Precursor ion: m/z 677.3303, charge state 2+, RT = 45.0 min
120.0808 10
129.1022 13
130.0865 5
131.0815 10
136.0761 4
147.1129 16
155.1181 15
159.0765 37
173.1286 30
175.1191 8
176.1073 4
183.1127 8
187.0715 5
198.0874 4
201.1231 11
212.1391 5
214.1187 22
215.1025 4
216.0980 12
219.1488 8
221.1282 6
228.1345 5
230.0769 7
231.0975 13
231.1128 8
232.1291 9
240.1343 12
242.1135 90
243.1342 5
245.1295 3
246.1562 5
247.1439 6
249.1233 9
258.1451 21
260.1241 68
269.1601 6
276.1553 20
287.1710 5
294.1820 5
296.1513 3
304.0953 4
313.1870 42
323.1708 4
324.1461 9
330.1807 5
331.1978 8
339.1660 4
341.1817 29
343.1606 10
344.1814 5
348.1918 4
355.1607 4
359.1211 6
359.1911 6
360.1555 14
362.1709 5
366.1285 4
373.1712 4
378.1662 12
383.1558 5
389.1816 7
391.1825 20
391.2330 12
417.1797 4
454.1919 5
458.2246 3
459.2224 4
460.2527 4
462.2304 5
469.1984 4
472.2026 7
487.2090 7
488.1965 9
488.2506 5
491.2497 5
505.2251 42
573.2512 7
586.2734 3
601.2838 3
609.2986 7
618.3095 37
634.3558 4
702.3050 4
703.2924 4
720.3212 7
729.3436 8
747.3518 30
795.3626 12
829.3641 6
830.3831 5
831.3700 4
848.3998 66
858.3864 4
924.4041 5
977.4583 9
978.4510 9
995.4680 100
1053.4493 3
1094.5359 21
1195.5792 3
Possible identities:
1. TGTVFTELNDEK | 99%
Mods: none
Elemental formula: C58H92N14O23
Precursor error: +0.1 ppm
Cleavages seen: 10 of 11
Source protein: Formin-like protein 1 (FMNL1, O95466)
Species: Homo sapiens
Neutral mass: 1352.646 Da
Fragment matches: 120.0808 is immonium F, 129.1022 is y1-H2O, 130.0865 is y1-NH3, 131.0815 is a2, 147.1129 is y1, 159.0765 is b2, 173.1286 is int(TV-CO), 183.1127 is int(TV-H2O), 201.1231 is int(TV), 219.1488 is int(VF-CO), 221.1282 is int(FT-CO), 228.1345 is int(LN), 230.0769 is int(ND), 231.0975 is int(TE), 231.1128 is int(FT-H2O), 232.1291 is a3, 242.1135 is b3-H2O, 243.1342 is int(EL), 247.1439 is int(VF), 249.1233 is int(FT), 258.1451 is y2-H2O, 260.1241 is b3, 276.1553 is y2, 330.1807 is int(TVF-H2O), 331.1978 is a4, 341.1817 is b4-H2O, 343.1606 is int(LND), 344.1814 is int(TEL), 348.1918 is int(TVF), 359.1211 is int(NDE), 359.1911 is b4, 360.1555 is int(FTE-H2O), 373.1712 is y3-H2O, 378.1662 is int(FTE), 391.1825 is y3, 458.2246 is int(TELN), 472.2026 is int(ELND), 488.1965 is y4-NH3, 488.2506 is b5-H2O, 491.2497 is int(FTEL), 505.2251 is y4, 601.2838 is y5-NH3, 618.3095 is y5, 729.3436 is y6-H2O, 747.3518 is y6, 830.3831 is y7-H2O, 831.3700 is y7-NH3, 848.3998 is y7, 977.4583 is y8-H2O, 995.4680 is y8, 1094.5359 is y9, 1195.5792 is y10

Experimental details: The sample is from Homo sapiens. Sample conditions: clinical group: histologically normal; time: adult; material: monocytes; extract: basic reversed-phase peptide fractionation; method: basic reversed-phase fractionation, LTQ Orbitrap Elite; fraction: 22. Fragmentation type: HCD.